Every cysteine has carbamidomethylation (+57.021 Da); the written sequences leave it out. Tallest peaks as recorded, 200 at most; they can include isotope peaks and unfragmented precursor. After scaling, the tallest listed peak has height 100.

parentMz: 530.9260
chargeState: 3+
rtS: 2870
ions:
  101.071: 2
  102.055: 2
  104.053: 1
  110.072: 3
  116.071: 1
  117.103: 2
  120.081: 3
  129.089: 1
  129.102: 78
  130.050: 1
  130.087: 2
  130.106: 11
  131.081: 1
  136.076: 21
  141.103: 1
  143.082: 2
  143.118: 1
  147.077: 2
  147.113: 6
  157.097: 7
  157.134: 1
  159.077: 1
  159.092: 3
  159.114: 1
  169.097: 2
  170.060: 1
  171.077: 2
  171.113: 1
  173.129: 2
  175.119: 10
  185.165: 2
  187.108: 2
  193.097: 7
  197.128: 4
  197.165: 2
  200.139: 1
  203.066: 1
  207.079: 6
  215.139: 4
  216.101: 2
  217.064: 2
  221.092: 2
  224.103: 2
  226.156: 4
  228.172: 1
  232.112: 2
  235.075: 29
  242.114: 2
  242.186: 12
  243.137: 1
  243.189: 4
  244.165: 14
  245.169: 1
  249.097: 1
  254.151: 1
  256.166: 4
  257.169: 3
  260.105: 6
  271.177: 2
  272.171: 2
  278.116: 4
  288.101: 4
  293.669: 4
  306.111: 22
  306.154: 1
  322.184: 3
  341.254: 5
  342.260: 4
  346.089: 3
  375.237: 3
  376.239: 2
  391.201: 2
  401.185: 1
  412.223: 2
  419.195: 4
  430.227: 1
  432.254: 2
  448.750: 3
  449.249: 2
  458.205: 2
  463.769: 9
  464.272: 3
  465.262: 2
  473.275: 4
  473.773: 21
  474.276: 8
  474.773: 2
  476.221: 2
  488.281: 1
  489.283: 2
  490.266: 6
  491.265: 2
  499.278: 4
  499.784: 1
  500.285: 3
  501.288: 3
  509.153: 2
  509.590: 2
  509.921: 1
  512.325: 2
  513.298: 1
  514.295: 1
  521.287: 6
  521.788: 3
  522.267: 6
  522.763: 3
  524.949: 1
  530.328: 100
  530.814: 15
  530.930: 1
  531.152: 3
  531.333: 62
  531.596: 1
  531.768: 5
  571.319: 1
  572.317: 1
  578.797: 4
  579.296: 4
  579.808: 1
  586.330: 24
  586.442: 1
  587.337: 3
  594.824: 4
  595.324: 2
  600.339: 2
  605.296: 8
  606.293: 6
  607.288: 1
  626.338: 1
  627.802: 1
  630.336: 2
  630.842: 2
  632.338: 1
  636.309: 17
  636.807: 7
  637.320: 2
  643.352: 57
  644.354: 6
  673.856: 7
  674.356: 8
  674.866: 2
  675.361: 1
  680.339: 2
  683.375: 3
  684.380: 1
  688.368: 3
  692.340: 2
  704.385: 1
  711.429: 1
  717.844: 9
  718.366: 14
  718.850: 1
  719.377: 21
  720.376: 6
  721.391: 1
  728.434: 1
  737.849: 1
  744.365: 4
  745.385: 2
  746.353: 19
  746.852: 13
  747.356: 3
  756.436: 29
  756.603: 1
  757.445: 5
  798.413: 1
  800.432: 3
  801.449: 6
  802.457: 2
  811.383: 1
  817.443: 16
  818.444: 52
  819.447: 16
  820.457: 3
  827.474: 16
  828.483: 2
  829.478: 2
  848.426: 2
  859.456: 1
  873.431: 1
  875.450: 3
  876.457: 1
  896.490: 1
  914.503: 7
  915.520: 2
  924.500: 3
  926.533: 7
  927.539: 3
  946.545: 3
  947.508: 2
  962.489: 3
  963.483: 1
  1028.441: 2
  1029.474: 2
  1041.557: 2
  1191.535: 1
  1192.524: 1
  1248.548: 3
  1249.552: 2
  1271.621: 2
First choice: VGYN(deam)DDPTKENLPK
Confidence in the match: 0.99
Not ruled out: none close
Chemical formula: C69H107N17O26 | Explained intensity: 23% | Backbone bonds with an ion: 10 of 13 | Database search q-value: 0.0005
Labelled peaks: [(129.102, "a2+"), (136.076, "imm Y"), (746.353, "y13++"), (636.309, "y11++"), (244.165, "y2+"), (746.852, "y13++ isotope"), (130.106, "a2+ isotope"), (717.844, "y12++"), (463.769, "y8++"), (926.533, "y8+"), (636.807, "y11++ isotope"), (157.097, "b2+"), (147.113, "y1+"), (521.287, "y9++"), (578.797, "y10++"), (579.296, "y10++ isotope"), (226.156, "y2-H2O+"), (747.356, "y13++ 2nd isotope"), (464.272, "y8++ isotope"), (683.375, "internal-PTKENL"), (521.788, "y9++ isotope"), (346.089, "internal-N(deam)DD"), (927.539, "y8+ isotope"), (1271.621, "y11+"), (102.055, "imm E"), (509.153, "internal-YN(deam)DD"), (600.339, "y5+"), (1041.557, "y9+"), (130.087, "y1-NH3+"), (728.434, "y6+"), (245.169, "y2+ isotope"), (684.380, "internal-PTKENL isotope"), (627.802, "y11-NH3++"), (737.849, "y13-NH3++"), (530.930, "precursor+++")]

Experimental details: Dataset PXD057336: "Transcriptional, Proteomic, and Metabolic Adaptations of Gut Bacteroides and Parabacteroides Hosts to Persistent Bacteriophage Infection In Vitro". The digesting enzyme was trypsin. The instrument was Orbitrap Exploris 480, and the fragmentation method was HCD.